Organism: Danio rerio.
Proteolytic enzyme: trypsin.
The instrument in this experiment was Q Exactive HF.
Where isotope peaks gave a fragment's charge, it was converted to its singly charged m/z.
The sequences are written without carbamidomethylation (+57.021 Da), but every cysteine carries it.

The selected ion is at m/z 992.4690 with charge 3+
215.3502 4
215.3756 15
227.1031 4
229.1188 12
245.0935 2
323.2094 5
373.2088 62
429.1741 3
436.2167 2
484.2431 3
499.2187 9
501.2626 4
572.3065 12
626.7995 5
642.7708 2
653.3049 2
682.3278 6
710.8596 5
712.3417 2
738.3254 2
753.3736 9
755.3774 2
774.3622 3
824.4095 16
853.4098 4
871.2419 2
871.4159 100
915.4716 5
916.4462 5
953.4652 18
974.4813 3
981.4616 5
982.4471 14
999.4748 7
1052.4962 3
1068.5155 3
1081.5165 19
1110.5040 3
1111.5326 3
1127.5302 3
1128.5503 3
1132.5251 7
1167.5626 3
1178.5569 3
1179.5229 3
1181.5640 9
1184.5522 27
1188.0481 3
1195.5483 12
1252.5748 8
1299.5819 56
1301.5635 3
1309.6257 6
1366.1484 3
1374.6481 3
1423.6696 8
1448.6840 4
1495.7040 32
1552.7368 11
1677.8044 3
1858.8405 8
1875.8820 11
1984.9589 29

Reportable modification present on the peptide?
Yes, the peptide bears deamidation on N17.

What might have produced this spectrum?
VEPPKEETAAEQNGPVN(+0.98)GQQPSDAQPEK [0.99]

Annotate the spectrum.
y3+: 373.2088
y4+: 501.2626
y5+: 572.3065
y7+: 774.3622
y8+: 871.4159
y8++: 436.2167
y9+: 999.4748
y10+: 1127.5302
y11+: 1184.5522
y12+: 1299.5819
y14+: 1495.7040
y15+: 1552.7368
b2+: 229.1188
b11+: 1181.5640
b12+: 1309.6257
b13+: 1423.6696
b13++: 712.3417
y4-NH3+: 484.2431
y8-H2O+: 853.4098
y9-H2O+: 981.4616
y9-NH3+: 982.4471
y10-NH3+: 1110.5040
EP internal: 227.1031
PPK internal: 323.2094
EQNG internal: 429.1741
PSDAQ internal: 499.2187

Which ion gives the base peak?
m/z 871.4159 is labelled y8+, which refers to the last 8 residues (PSDAQPEK), charge 1+.